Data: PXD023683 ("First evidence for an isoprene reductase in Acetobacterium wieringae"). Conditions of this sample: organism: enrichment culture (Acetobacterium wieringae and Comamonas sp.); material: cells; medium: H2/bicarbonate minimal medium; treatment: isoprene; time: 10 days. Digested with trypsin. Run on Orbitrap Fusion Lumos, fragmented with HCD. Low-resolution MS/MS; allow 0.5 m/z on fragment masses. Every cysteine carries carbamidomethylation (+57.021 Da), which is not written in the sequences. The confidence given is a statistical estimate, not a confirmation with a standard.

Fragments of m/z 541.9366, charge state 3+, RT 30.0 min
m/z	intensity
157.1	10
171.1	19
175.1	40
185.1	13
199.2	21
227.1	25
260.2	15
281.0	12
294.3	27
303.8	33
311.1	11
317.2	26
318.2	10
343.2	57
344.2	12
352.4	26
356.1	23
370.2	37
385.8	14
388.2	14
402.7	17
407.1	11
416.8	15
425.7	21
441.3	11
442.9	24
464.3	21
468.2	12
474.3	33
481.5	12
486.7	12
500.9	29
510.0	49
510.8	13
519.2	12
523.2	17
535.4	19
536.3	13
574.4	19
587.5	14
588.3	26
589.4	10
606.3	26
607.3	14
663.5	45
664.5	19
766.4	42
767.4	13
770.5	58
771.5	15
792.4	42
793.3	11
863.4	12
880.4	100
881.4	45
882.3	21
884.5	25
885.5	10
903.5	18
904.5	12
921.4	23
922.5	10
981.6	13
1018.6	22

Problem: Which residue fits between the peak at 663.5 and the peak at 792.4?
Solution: The separation is 128.9, consistent with glutamate (E) at residue mass 129.0.

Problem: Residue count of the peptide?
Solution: The peptide has 15 residues.

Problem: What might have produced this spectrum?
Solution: HIHMSPEEGAAFGLK (prob. 99%)

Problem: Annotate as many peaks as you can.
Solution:
  260.2 y2
  317.2 y3
  464.3 y4
  535.4 y5
  663.5 y7
  792.4 y8
  921.4 y9
  388.2 b3
  519.2 b4
  352.4 b6²⁺
  416.8 b7²⁺
  481.5 b8²⁺
  370.2 b3-H2O
  303.8 b5²⁺ or y6²⁺
  500.9 b9-H2O²⁺ or y10-H2O²⁺
  510.0 y10²⁺ or b9²⁺
  588.3 b5-H2O or y6-H2O
  606.3 y6 or b5
  1018.6 y10 or b9
  664.5 y7 iso1
  793.3 y8 iso1
  922.5 y9 iso1

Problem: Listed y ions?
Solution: y2, y3, y4, y5, y7, y8 and y9.

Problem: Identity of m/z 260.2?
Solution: The ion observed at m/z 260.2 is y2. It represents the last 2 residues (LK), charge 1+.